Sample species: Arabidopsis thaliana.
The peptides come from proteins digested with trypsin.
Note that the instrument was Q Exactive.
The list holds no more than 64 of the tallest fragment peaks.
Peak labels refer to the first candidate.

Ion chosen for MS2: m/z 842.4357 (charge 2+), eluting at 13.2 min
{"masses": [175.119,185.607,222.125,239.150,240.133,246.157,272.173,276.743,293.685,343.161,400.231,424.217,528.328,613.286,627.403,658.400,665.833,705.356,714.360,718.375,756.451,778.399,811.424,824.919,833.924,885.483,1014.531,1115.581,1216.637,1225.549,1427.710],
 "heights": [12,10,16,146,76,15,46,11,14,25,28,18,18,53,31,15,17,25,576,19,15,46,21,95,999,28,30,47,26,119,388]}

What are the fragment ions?
175.119 y1 | 239.150 b2-H2O | 240.133 b2-NH3 | 272.173 y2 | 400.231 y3 | 528.328 y4 | 627.403 y5 | 665.833 y11^2 | 705.356 y12-H2O^2 | 714.360 y12^2 | 756.451 y6 | 778.399 y13^2 | 833.924 p-NH3^2 | 885.483 y7 | 1014.531 y8 | 1115.581 y9 | 1216.637 y10 | 1427.710 y12

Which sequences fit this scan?
QKPNTTEEEVKQPR
Probability: 99%

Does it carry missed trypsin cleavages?
The count is 1, after K11.